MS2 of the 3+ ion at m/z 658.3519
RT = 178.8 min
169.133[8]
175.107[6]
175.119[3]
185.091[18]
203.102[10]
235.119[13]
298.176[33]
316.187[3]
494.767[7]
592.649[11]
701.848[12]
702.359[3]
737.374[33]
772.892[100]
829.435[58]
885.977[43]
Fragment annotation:
- a2, 175.107
- y1, 175.119
- b2-H2O, 185.091
- b2, 203.102
- b3-H2O, 298.176
- b3, 316.187
- y7^2+, 494.767
- y12^2+, 737.374
- y13^2+, 772.892
- y14^2+, 829.435
- y15^2+, 885.977
Call: TTLIAAAEVDRLETWQR, strong, 90%
PTMs: none
Calculated mass: 1972.0378 Da
Share of listed intensity explained: 87%
Bonds covered: 6 of 16
From protein: Fe-S-oxidoreductase (PP_5042, Q88CY7)
Location: 9-25
Measured neutral mass: 1972.034 Da
Residues the ladder does not order: A6-D10, R11-Q16

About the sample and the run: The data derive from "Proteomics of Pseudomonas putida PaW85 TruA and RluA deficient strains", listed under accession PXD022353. The sample was sourced from Pseudomonas putida KT2440. Experimental condition: strain: PaW85 (KT2440 isogenic); material: whole cells; genotype: rluA deletion; medium: M9 glucose + casamino acids; time: mid-log phase. Enzyme: trypsin. The measurements were made on LTQ Orbitrap XL.